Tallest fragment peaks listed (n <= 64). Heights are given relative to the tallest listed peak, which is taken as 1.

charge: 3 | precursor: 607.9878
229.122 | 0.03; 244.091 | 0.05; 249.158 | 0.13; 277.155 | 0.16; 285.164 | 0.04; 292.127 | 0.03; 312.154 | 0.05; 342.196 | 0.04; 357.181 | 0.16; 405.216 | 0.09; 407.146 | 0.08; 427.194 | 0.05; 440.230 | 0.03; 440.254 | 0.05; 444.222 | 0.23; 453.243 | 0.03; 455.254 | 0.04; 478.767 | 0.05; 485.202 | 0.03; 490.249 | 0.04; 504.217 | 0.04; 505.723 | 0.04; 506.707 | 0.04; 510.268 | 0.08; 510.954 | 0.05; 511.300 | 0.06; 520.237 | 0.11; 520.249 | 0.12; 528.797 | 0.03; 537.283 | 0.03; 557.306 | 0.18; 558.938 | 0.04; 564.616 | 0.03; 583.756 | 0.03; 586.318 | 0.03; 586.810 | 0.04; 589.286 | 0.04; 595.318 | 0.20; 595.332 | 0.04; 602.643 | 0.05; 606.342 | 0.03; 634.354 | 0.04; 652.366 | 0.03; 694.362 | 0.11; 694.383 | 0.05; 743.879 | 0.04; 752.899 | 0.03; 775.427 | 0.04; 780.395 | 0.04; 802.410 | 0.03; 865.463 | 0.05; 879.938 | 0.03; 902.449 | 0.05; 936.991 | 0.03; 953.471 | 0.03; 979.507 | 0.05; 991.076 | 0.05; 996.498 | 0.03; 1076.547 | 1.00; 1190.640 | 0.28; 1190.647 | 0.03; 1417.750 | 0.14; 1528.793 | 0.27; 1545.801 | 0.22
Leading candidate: LYQDILPDVAHLPGDR
Confidence: 50%
Could also be: LYQDLLPDVAHLPGDR, 50%
These differ only by I and L, which have the same mass.
Annotated peaks for the first candidate:
244.091 internal-QD
249.158 a2
277.155 b2
292.127 internal-YQ
312.154 internal-PDV
405.216 b3
427.194 y4-NH3
444.222 y4
490.249 y9 2+
520.237 b4
520.249 internal-PDVAH
557.306 y5
586.318 y11-H2O 2+
586.810 y11-NH3 2+
595.318 y11 2+
694.362 y6
979.507 y9
1076.547 y10
1417.750 y13
1528.793 y14-NH3
1545.801 y14

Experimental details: The specimen is from Caulobacter vibrioides NA1000. Sample details: strain: NA1000; material: whole cells. Digest: trypsin. Analysis was carried out on timsTOF Pro.